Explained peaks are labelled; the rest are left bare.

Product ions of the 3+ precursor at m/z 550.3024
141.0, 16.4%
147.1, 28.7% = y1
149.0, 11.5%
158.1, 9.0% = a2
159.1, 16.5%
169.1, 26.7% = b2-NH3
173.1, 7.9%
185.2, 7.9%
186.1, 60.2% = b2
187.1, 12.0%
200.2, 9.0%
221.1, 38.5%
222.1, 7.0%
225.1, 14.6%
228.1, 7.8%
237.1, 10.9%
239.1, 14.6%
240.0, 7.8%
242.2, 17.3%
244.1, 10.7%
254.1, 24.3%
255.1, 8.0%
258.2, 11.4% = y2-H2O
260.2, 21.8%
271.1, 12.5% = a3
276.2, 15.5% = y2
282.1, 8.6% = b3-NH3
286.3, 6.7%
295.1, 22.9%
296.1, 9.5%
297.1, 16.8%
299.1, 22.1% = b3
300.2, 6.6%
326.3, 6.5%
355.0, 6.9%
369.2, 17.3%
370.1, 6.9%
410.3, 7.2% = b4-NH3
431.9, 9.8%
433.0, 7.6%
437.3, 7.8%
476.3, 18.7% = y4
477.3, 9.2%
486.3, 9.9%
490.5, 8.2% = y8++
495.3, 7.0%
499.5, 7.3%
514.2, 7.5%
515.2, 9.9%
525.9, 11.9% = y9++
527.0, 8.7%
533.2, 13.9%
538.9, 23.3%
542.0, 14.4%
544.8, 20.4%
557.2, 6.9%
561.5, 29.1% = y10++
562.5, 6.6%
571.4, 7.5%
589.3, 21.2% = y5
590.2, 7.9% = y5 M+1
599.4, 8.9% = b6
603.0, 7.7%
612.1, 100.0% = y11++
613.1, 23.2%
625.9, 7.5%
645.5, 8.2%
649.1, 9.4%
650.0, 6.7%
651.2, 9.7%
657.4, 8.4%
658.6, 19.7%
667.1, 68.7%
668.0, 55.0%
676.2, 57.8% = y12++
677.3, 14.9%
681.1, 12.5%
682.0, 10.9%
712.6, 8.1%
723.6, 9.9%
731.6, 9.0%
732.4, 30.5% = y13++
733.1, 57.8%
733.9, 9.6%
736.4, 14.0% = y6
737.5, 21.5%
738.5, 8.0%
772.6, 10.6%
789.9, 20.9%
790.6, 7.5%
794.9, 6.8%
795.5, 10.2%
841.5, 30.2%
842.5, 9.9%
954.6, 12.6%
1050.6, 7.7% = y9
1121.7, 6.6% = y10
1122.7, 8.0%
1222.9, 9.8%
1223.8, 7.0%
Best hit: ANIQTAADKFISIEK
Confidence: 99%
Other possibilities: none
Molecular formula: C73H121N19O24; Monoisotopic mass: 1647.8832 Da; Error: +1.3 ppm; Explained intensity: 33%; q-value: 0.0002; Protein match: Endoglucanase (Ccel_2392, B8I5I9); Residues: 627-641; Species: Ruminiclostridium cellulolyticum; Residues whose order the peaks leave open: A1-N2, D8-K9, S12-I13

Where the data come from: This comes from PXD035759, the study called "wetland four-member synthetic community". Recorded for this sample: organism: Ruminiclostridium cellulolyticum + Desulfovibrio vulgaris + Methanospirillum hungatei + Methanosaeta concilii; strain: H10 + Hildenborough + JF-1 + GP6; material: cells (quad-culture cell pellet); medium: modified VM medium with 10 g/L cellulose. The peptides come from proteins digested with trypsin. Setup: LTQ Orbitrap Elite, HCD. Fragment m/z values are accurate only to about 0.5.